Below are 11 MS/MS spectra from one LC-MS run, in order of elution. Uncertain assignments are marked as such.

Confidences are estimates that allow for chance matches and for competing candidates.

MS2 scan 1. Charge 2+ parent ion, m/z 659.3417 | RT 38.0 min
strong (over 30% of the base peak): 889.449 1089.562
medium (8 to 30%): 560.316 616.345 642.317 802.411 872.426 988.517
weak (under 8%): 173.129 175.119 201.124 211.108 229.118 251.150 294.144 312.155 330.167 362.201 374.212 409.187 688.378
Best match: EVTVSNQGQSLR, confident
Share of listed intensity explained: 86%
Source protein: Integrin alpha-7 (ITGA7, Q13683)
Identified fragments: y1 at 175.119; a2 at 201.124; b2-18 at 211.108; b2 at 229.118; b3-18 at 312.155; b3 at 330.167; y5 at 560.316; y6 at 688.378; y7 at 802.411; y8-17 at 872.426; y8 at 889.449; y9 at 988.517; y10 at 1089.562

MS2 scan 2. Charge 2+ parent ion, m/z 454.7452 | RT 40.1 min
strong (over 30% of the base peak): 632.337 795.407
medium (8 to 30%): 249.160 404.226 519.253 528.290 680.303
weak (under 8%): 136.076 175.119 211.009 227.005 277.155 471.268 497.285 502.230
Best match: IYIDQTR, confident
Share of listed intensity explained: 88%
Source protein: Amine oxidase [flavin-containing] B (MAOB, P27338)
Identified fragments: immonium Y at 136.076; y1 at 175.119; a2 at 249.160; b2 at 277.155; y3 at 404.226; y4-17 at 502.230; y4 at 519.253; y5 at 632.337; y6 at 795.407

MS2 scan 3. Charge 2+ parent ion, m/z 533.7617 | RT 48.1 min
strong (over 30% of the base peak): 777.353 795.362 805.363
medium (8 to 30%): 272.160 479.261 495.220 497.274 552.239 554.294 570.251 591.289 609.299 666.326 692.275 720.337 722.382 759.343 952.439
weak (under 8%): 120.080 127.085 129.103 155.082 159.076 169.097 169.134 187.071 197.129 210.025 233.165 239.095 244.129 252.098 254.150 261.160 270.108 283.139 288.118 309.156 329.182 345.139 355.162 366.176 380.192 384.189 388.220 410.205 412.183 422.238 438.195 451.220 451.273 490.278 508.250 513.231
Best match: GETGPAGPAGPVG, confident
Share of listed intensity explained: 65%
Source protein: Collagen alpha-1(I) chain (COL1A1, P02452)
Identified fragments: int. GP-28 at 127.085; int. GP at 155.082; a2 at 159.076; int. PA at 169.097; int. PV-28 at 169.134; b2 at 187.071; int. PV at 197.129; y3-18 at 254.150; b3-18 at 270.108; y3 at 272.160; int. GPAG at 283.139; b3 at 288.118; y4 at 329.182; b4 at 345.139; int. PAGPV at 422.238; b6-18 at 495.220; y6 at 497.274; b6 at 513.231; b7-18 at 552.239; y7 at 554.294; b7 at 570.251; b9-18 at 720.337; y9 at 722.382; b10-18 at 777.353; b10 at 795.362

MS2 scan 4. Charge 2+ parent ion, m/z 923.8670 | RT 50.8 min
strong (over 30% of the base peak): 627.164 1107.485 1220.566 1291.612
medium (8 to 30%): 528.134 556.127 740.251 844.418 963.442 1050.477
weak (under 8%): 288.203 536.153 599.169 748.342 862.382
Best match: C[Pyro-carbamidomethyl]DC[Carbamidomethyl]HALGSTNGQC[Carbamidomethyl]DIR, leaning
Identified fragments: y2 at 288.203; a4 at 528.134; b4 at 556.127; a5 at 599.169; b5 at 627.164; b6 at 740.251; y6 at 748.342; y7 at 862.382; y8 at 963.442; y9 at 1050.477; y10 at 1107.485; y11 at 1220.566; y12 at 1291.612

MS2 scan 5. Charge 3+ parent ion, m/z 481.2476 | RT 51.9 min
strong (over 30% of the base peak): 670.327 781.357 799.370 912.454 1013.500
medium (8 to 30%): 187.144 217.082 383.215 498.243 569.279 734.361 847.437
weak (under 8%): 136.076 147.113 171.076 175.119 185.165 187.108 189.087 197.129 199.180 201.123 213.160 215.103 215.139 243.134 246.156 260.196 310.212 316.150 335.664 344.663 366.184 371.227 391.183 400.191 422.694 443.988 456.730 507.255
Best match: TDVITIETADHAR, confident
Share of listed intensity explained: 91%
Source protein: Major vault protein (MVP, Q14764)
Identified fragments: y1 at 175.119; int. VI-28 at 185.165; int. DV-28 at 187.108; int. IT-28 at 187.144; a2 at 189.087; int. IT-18 at 197.129; int. VI at 213.160; int. DV at 215.103; int. IT at 215.139; b2 at 217.082; int. IE at 243.134; y2 at 246.156; b3 at 316.150; y6^2 at 335.664; y3 at 383.215; y7-18^2 at 391.183; y7^2 at 400.191; y8^2 at 456.730; y4 at 498.243; y9^2 at 507.255; y5 at 569.279; y6 at 670.327; y7-18 at 781.357; y7 at 799.370; y8 at 912.454; y9 at 1013.500

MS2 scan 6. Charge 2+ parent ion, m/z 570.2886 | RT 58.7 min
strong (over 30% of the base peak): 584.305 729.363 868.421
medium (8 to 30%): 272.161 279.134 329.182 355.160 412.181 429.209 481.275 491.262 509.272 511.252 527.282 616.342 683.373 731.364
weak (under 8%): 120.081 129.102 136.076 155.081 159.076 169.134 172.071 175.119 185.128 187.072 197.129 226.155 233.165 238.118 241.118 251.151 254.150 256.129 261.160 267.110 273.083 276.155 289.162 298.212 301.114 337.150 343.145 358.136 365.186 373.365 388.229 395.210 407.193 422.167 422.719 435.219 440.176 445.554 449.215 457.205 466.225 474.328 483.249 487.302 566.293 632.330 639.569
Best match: GENGVVGPTGPVG, confident
Share of listed intensity explained: 42%
Source protein: Collagen alpha-2(I) chain (COL1A2, P08123)
Identified fragments: a2 at 159.076; b2 at 187.072; int. GPT-18 at 238.118; y3-18 at 254.150; int. GPT at 256.129; y3 at 272.161; b3 at 301.114; y4 at 329.182; b4 at 358.136; a5 at 429.209; b5-17 at 440.176; b5 at 457.205; y6-18 at 509.272; y6 at 527.282; y7-18 at 566.293; y7 at 584.305; y8 at 683.373; b10 at 868.421

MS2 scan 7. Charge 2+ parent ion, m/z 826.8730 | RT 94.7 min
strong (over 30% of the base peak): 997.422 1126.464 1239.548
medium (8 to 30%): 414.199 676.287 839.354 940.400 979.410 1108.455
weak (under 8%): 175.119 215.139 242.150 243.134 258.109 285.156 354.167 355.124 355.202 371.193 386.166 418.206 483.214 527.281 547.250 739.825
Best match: [Carbamyl]-LQELEGTYEENER, fairly confident
Share of listed intensity explained: 97%
Source protein: Laminin subunit beta-2 (LAMB2, P55268)
Identified fragments: y1 at 175.119; int. EL-28 at 215.139; int. EL at 243.134; int. QE at 258.109; b2 at 285.156; int. QEL at 371.193; b3 at 414.199; y3 at 418.206; b4 at 527.281; y4 at 547.250; y5 at 676.287; y12-18^2 at 739.825; y6 at 839.354; y7 at 940.400; y8-18 at 979.410; y8 at 997.422; y9-18 at 1108.455; y9 at 1126.464; y10 at 1239.548

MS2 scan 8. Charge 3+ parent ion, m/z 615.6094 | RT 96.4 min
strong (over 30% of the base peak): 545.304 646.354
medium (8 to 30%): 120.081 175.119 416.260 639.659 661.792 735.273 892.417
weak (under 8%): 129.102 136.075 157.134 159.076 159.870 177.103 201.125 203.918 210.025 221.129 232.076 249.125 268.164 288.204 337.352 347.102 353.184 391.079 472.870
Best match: GTFTDC[Carbamidomethyl]ALAN[Deamidated]M[Oxidation]TEQIR, leaning
Identified fragments: immonium F at 120.081; b2 at 159.076; y1 at 175.119; int. TF-28 at 221.129; int. C[Carbamidomethyl]A at 232.076; int. TF at 249.125; y2 at 288.204; int. DC[Carbamidomethyl]A at 347.102; y3 at 416.260; y4 at 545.304; y5 at 646.354; b7-18 at 735.273

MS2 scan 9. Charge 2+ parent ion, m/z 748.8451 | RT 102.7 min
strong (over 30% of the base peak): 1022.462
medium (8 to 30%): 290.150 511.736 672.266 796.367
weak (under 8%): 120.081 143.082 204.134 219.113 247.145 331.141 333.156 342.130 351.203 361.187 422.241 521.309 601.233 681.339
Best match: [Carbamyl]-VFANPEDC[Carbamidomethyl]VAFGK, fairly confident
Share of listed intensity explained: 99%
Source protein: Microsomal glutathione S-transferase 1 (MGST1, P10620)
Identified fragments: immonium F at 120.081; b1 at 143.082; y2 at 204.134; int. FA at 219.113; b2 at 290.150; int. C[Carbamidomethyl]VA at 331.141; int. FAN at 333.156; int. PED at 342.130; y3 at 351.203; b3 at 361.187; y4 at 422.241; y9^2 at 511.736; y5 at 521.309; int. PEDC[Carbamidomethyl]V at 601.233; int. PEDC[Carbamidomethyl]VA at 672.266; y6 at 681.339; y7 at 796.367; y9 at 1022.462

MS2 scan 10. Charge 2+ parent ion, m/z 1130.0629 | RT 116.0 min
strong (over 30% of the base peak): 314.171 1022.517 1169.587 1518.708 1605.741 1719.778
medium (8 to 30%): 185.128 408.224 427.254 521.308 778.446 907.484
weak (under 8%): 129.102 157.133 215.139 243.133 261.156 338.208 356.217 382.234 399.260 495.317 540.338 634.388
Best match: ALELLNSGYEFDEGSIIFNK, confident
Share of listed intensity explained: 99%
Source protein: ATP synthase F(1) complex subunit gamma, mitochondrial (ATP5F1C, P36542)
Identified fragments: y1-18 at 129.102; a2 at 157.133; b2 at 185.128; int. LE-28 at 215.139; int. LE at 243.133; y2 at 261.156; b3 at 314.171; int. LEL-18 at 338.208; int. LEL at 356.217; a4 at 399.260; y3 at 408.224; b4 at 427.254; y4 at 521.308; b5 at 540.338; y5 at 634.388; y7 at 778.446; y8 at 907.484; y9 at 1022.517; y10 at 1169.587; y13 at 1518.708; y14 at 1605.741; y15 at 1719.778

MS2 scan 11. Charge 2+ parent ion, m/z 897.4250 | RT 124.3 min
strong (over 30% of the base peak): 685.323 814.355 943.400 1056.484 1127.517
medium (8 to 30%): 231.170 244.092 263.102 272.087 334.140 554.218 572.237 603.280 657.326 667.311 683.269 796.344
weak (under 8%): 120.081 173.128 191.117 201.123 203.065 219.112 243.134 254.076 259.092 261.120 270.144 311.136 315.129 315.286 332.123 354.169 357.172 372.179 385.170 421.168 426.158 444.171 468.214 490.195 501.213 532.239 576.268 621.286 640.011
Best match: GADQAELEEIAFDSSLV, confident
Share of listed intensity explained: 71%
Source protein: Collagen alpha-3(VI) chain (COL6A3, P12111)
Identified fragments: immonium F at 120.081; int. SL-28 at 173.128; int. AF-28 at 191.117; int. SL at 201.123; int. DS at 203.065; int. AF at 219.112; y2 at 231.170; int. EL at 243.134; b3 at 244.092; int. EE at 259.092; int. FD at 263.102; int. ADQ at 315.129; int. AFD at 334.140; b5-17 at 426.158; int. DQAE at 444.171; b6-18 at 554.218; b6 at 572.237; b7-18 at 667.311; b8-18 at 796.344; b8 at 814.355; b9 at 943.400; b10 at 1056.484; b11 at 1127.517

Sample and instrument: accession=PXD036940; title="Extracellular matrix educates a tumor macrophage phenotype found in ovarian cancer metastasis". The sample material stems from Homo sapiens. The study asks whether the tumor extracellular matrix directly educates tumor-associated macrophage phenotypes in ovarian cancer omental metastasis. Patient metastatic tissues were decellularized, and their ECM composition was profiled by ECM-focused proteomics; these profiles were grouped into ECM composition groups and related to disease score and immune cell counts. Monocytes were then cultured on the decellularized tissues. Sample conditions: clinical group: ovarian cancer metastasis; extract: ECM enrichment, urea solubilization, trypsin digest. Enzymatic digestion was performed using trypsin. Instrument of acquisition: Q Exactive.